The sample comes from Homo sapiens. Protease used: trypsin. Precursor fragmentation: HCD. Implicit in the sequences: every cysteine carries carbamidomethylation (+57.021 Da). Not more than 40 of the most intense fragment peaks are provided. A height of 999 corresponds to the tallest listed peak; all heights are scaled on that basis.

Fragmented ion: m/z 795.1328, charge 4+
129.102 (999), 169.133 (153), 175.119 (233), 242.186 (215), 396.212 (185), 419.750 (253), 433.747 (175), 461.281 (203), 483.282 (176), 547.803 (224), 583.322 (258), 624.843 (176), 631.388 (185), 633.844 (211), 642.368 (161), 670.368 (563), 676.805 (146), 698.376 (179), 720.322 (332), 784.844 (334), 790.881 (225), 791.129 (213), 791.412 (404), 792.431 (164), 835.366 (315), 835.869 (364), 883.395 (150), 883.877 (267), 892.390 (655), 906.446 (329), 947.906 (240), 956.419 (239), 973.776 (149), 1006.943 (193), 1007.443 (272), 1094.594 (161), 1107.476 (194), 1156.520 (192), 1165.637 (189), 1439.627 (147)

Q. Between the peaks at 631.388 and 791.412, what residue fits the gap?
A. The gap comes to 160.024. The residue that fits is cysteine (C) with carbamidomethylation, residue mass 160.031.

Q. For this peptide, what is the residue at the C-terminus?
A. Residue: arginine (R).

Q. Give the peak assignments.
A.
- 175.119: y1
- 242.186: b2
- 396.212: y7 2+
- 433.747: b7 2+
- 461.281: y4
- 483.282: b8 2+
- 547.803: b9 2+
- 583.322: b10 2+
- 624.843: b11-H2O 2+
- 631.388: y6
- 633.844: b11 2+
- 642.368: a5
- 670.368: b5
- 676.805: y12 2+
- 720.322: y13 2+
- 784.844: y14 2+
- 790.881: prec-NH3 4+
- 791.129: prec-NH3 4+ isotope
- 791.412: y7
- 835.366: y15 2+
- 835.869: y15 2+ isotope
- 883.877: y16-NH3 2+
- 892.390: y16 2+
- 906.446: y8
- 947.906: y17-NH3 2+
- 956.419: y17 2+
- 1006.943: y18 2+
- 1007.443: y18 2+ isotope
- 1094.594: b9
- 1156.520: y21 2+
- 1165.637: b10
- 1439.627: y13

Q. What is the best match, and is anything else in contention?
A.
* LKQYHPVVEATQNTESNSNMDCGLTGKR (0.99)